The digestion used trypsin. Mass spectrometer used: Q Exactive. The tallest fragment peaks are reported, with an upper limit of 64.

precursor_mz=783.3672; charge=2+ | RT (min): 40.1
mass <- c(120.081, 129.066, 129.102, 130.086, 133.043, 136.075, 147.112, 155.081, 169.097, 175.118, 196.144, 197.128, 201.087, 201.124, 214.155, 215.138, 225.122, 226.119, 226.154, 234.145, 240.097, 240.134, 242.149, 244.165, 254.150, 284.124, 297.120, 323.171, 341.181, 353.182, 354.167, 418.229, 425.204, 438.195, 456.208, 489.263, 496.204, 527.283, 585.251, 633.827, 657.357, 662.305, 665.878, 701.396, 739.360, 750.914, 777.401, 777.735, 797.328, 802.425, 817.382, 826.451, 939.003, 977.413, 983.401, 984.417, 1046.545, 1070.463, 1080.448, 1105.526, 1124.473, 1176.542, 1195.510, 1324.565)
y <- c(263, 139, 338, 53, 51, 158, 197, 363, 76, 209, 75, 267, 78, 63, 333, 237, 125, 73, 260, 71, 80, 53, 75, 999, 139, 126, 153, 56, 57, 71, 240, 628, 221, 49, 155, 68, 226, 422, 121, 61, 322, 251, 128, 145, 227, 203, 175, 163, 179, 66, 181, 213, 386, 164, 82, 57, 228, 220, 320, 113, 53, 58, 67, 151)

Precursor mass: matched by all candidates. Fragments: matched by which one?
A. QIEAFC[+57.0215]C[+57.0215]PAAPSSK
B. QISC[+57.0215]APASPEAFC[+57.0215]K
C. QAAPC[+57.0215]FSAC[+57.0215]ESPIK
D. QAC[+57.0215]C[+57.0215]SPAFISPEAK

Which one? A, QIEAFC[+57.0215]C[+57.0215]PAAPSSK.

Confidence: probable, 90%
Ion assignments: immonium F = 120.08, y1-H2O = 129.10, y1-NH3 = 130.09, immonium C(cam) = 133.04, y1 = 147.11, a2 = 214.16, b2-NH3 = 225.12, y2 = 234.15, PAA internal = 240.13, b2 = 242.15, b3-H2O = 353.18, b3-NH3 = 354.17, y4 = 418.23, b4-NH3 = 425.20, y5 = 489.26, y7 = 657.36, y8 = 817.38, y9 = 977.41, y10 = 1124.47, y11 = 1195.51, y12 = 1324.57